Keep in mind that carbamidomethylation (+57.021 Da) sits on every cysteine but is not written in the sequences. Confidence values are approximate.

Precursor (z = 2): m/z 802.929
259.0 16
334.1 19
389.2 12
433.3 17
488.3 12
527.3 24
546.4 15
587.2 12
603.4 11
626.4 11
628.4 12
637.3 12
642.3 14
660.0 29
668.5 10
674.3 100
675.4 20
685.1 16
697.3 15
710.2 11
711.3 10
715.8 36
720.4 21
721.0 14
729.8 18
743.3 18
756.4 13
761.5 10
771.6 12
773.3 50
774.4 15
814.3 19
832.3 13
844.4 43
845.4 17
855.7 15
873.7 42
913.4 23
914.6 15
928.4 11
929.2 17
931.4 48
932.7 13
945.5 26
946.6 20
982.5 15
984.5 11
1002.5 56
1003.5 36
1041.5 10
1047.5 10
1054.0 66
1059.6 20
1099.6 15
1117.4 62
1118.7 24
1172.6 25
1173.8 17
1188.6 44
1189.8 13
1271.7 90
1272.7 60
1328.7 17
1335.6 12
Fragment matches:
334.1,y3
389.2,a4
488.3,b5
546.4,y5
603.4,b6
642.3,b7-H2O
668.5,y13(2+)
674.3,y6
675.4,y6 iso1
743.3,b8-H2O
773.3,y7
774.4,y7 iso1
814.3,b9-H2O
832.3,b9
844.4,y8
845.4,y8 iso1
913.4,b10-H2O
914.6,b10-H2O iso1
931.4,b10
945.5,y9
946.6,y9 iso1
984.5,y10-H2O
1002.5,y10
1003.5,y10 iso1
1041.5,b11-H2O
1059.6,b11
1117.4,y11
1172.6,b12
1173.8,b12 iso1
1188.6,y12
1189.8,y12 iso1
1271.7,b13
1272.7,b13 iso1
1328.7,b14
1335.6,y13
Best hit: VGLFADGTAVKLVGEE
ID confidence: near certain
Chemical formula: C72H117N17O24
Calculated monoisotopic mass: 1603.8457 Da
Source protein: Threonine dehydratase, mitochondrial (SPBC1677.03c, O94634)
Position in protein: 319-334
Organism: Schizosaccharomyces pombe
Order not fixed by the main ion series: V1-L3

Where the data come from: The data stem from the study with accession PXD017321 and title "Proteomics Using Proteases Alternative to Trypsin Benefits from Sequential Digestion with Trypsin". Sample origin: Schizosaccharomyces pombe OY26. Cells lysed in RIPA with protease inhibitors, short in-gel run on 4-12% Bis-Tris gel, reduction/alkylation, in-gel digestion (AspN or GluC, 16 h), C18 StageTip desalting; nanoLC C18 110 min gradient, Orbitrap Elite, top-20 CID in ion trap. The sample: strain: oy26; material: whole cell lysate; extract: in-gel digest with GluC. The digest was prepared with Glu-C. Note that the data were acquired on LTQ Orbitrap Elite with CID fragmentation. Expect fragment mass errors of up to 0.5 m/z.